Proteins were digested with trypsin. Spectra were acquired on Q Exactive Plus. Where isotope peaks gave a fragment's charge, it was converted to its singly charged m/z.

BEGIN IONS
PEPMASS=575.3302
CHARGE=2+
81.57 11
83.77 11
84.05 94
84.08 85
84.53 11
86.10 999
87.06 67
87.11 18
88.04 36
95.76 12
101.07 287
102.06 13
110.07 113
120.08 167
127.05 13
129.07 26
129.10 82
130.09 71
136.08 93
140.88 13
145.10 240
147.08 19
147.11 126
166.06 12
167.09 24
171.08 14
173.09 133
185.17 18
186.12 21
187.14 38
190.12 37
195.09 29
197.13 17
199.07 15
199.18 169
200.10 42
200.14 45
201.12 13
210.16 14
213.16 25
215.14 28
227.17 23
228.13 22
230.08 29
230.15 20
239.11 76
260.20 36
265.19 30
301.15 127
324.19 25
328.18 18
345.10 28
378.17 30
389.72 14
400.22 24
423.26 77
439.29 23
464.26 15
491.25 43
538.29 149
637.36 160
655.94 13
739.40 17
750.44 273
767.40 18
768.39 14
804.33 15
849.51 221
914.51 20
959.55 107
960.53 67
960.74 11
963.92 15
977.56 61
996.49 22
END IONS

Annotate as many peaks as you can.
147.11: y1, 260.20: y2, 423.26: y3, 538.29: y4, 637.36: y5, 750.44: y6, 849.51: y7, 977.56: y8, 173.09: b2, 301.15: b3, 400.22: b4, 129.10: y1-H2O, 130.09: y1-NH3, 959.55: y8-H2O, 960.53: y8-NH3, 145.10: a2, 185.17: int. VL-CO, 200.10: int. AQ, 200.14: int. QV-CO, 213.16: int. VL, 228.13: int. QV, 328.18: int. LVD, 378.17: int. VDY, 491.25: int. LVDY, 84.05: imm Q-NH3, 84.08: imm K-NH3, 86.10: imm L/I, 88.04: imm D, 101.07: imm Q, 136.08: imm Y

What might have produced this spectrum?
TAQVLVDYLK
Conf.: firm, 99%

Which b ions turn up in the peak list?
b2, b3 and b4.

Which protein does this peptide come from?
Glutathione hydrolase proenzyme (BKM63_21675, A0A1J7C2X1), residues 225 to 234 (shared; other genes: 1).